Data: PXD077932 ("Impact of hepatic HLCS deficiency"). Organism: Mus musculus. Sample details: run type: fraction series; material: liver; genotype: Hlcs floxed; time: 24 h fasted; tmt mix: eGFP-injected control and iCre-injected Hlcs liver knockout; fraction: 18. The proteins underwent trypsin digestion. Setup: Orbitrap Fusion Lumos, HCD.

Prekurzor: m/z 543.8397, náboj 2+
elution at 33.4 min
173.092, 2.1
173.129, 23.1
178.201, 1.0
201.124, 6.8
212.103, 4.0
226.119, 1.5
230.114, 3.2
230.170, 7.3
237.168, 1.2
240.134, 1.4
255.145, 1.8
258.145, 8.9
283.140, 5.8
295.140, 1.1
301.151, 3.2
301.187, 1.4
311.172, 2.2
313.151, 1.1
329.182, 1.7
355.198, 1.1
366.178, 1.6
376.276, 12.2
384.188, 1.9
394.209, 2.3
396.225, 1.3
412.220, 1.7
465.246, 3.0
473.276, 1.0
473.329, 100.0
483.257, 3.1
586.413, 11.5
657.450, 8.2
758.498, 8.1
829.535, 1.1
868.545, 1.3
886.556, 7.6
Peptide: TVGATALPK(+229.16)
Probability: 99%
Other possibilities: -
Calculated monoisotopic mass: 1085.6647 Da
Intensity explained: 89%
Bonds covered: 7 of 8
Residues the ladder does not order: T1-V2
Peak identities: 473.329 is y2 | 173.129 is a2 | 376.276 is y1 | 586.413 is y3 | 258.145 is b3 | 657.450 is y4 | 758.498 is y5 | 886.556 is y7 | 230.170 is cleaved tag | 201.124 is b2 | 212.103 is internal GAT-H2O | 230.114 is internal GAT | 301.151 is internal GATA | 483.257 is b6-H2O | 311.172 is b4-H2O | 173.092 is internal AT | 412.220 is b5-H2O | 329.182 is b4 | 240.134 is b3-H2O | 301.187 is a4 | 868.545 is y7-H2O | 829.535 is y6